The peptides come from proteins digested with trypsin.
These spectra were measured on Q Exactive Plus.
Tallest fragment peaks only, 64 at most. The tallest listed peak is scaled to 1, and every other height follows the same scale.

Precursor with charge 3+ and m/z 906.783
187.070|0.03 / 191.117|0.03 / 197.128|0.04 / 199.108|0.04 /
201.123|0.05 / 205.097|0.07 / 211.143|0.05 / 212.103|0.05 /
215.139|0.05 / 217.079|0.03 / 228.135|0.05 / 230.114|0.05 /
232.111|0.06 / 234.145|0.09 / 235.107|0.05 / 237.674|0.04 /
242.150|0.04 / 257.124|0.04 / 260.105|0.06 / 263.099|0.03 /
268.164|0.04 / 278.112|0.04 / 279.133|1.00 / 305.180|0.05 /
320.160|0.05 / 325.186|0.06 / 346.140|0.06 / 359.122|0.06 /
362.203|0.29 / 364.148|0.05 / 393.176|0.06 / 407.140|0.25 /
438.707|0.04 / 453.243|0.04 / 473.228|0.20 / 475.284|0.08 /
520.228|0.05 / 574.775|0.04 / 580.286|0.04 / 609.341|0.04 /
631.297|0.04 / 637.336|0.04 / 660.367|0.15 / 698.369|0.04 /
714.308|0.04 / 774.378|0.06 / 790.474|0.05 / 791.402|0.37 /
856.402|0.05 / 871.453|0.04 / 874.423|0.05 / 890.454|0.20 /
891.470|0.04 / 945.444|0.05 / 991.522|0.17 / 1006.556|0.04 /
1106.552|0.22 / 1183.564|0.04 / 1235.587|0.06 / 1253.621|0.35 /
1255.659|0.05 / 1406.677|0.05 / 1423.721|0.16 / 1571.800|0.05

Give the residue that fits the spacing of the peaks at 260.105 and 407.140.
Subtraction gives 147.035, which matches the residue mass of methionine (M) with oxidation (147.035).

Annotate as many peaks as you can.
234.145,y2
305.180,y3
362.203,y4
475.284,y5
660.367,y7
791.402,y8
991.522,y10
1106.552,y11
1253.621,y12
1423.721,y14
260.105,b2
407.140,b3
520.228,b4
774.378,y8-17
1235.587,y12-18
1406.677,y14-17
874.423,b8-18
945.444,b9-18
232.111,a2
197.128,int(TL-18)
201.123,int(TV)
205.097,int(FG)
212.103,int(TAG-18)
215.139,int(TL)
217.079,int(DT)
230.114,int(TAG)
242.150,int(ALG)
257.124,int(AGQ)
346.140,int(FDT-18)
364.148,int(FDT)

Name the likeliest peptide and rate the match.
C[Carbamidomethyl]VM[Oxidation]IGTLTAGQFGIFDTVMNALGASK
Chance of being right: 99%

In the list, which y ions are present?
y2, y3, y4, y5, y7, y8, y10, y11, y12 and y14.